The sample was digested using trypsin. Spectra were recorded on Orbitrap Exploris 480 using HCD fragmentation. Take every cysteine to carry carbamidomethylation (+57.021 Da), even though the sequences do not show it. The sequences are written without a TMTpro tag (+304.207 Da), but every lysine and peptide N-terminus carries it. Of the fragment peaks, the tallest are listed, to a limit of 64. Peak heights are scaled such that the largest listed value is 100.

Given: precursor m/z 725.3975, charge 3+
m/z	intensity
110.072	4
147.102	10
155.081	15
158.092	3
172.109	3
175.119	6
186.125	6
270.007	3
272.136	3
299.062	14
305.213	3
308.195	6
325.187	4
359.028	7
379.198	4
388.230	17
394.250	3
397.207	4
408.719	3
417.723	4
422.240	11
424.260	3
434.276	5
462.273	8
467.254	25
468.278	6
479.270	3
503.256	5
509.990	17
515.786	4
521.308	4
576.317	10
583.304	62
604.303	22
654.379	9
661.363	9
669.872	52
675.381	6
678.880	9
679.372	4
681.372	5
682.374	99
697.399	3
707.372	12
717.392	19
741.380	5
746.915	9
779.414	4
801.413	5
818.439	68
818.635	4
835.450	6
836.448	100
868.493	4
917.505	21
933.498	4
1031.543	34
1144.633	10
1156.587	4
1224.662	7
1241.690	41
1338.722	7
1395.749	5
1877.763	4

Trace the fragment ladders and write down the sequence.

The precursor appears at m/z 725.3975 with charge 3+; its neutral mass is 2173.171 Da.

y fragments, read from the C-terminus, starting with one water and one proton (19.018):
y1 175.119: +156.101 = R
y3 388.230: +213.111 = a gap that fits G + R, or N + V (order open)
y4 503.256: +115.026 = D
y5 604.303: +101.047 = T
y6 717.392: +113.089 = L/I
y7 818.439: +101.047 = T
y8 917.505: +99.066 = V
y9 1031.543: +114.038 = N
y10 1144.633: +113.090 = L/I
y11 1241.690: +97.057 = P
y13 1395.749: +154.059 = a gap that fits G + P (order open)
Last y ion to whole peptide (MH+): 778.43 = a gap, left open

b ladder (N-terminus first), start = proton (1.007):
b1 468.278: +467.271 = Y with the terminal +304.21
b2 583.304: +115.026 = D
b3 682.374: +99.070 = V
b4 779.414: +97.040 = P
b5 836.448: +57.034 = G
b6 933.498: +97.050 = P

Together the steps give YDVPGPPLNVTLTD{213.111}R, with each open stretch written as its mass. L is written for L/I.

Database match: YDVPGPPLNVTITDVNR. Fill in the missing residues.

The gap of 213.111 is VN, calculated 213.111.
The peptide's calculated mass is 2173.170 Da.

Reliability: very high, 99%
Peaks accounted for:
  836.45 b5
  682.37 b3
  818.44 y7
  583.30 b2
  669.87 y12²⁺
  1241.69 y11
  1031.54 y9
  604.30 y5
  917.51 y8
  717.39 y6
  388.23 y3
  155.08 PG internal
  422.24 PPLN internal
  1144.63 y10
  576.32 PGPPLN internal
  746.92 y14²⁺
  654.38 a3
  661.36 y12-NH3²⁺
  462.27 PGPPL internal
  1338.72 y12
  1224.66 y11-NH3
  468.28 b1
  175.12 y1
  308.20 PPL internal
  801.41 y7-NH3
  503.26 y4
  1395.75 y13
  933.50 b6
  779.41 b4
  521.31 PPLNV internal
  325.19 PLN internal
  424.26 PLNV internal
  158.09 y1-NH3
  272.14 y2-NH3
  305.21 intact tag